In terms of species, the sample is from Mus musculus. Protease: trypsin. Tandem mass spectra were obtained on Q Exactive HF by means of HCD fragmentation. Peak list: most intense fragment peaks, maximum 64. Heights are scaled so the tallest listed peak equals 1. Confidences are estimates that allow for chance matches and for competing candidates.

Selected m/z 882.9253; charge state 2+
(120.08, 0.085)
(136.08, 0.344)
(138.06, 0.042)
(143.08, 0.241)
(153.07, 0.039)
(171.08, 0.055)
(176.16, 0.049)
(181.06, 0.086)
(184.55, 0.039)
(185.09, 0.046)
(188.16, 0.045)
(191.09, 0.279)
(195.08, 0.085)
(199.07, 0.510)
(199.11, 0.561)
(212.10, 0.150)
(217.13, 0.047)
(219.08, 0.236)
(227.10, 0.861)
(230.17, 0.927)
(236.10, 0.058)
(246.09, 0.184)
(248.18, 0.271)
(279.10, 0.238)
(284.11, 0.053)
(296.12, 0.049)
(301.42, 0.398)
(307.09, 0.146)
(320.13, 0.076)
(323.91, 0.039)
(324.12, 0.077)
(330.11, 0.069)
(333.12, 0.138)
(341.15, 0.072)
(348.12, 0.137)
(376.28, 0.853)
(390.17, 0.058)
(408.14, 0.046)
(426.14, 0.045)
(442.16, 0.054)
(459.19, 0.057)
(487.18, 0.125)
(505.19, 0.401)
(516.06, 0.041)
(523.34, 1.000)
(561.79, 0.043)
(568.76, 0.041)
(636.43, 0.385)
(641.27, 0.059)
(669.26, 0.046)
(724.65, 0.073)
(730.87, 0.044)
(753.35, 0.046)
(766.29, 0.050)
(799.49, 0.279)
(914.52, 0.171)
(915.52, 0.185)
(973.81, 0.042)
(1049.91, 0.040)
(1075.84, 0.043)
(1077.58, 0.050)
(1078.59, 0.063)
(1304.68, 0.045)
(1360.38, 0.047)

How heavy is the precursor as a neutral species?
The neutral mass is 1763.836 Da, from (m/z − 1.00728) × 2.

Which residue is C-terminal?
K = lysine.

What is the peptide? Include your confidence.
1) (ac)-SSMNPEYDYLFK(tmt): confident, 99%

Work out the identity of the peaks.
F immonium	120.08
Y immonium	136.08
b2-H2O	199.07
cleaved tag	230.17
a3	320.13
b3-H2O	330.11
int(SMN)	333.12
int(NPE)	341.15
b3	348.12
y1	376.28
int(PEY)	390.17
int(EYD)	408.14
int(YDY)	442.16
int(PEYD)	505.19
y2	523.34
y3	636.43
y4	799.49
y5	914.52
y5 iso1	915.52
y6	1077.58
y6 iso1	1078.59

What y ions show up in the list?
y1, y2, y3, y4, y5 and y6.

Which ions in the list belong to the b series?
b3.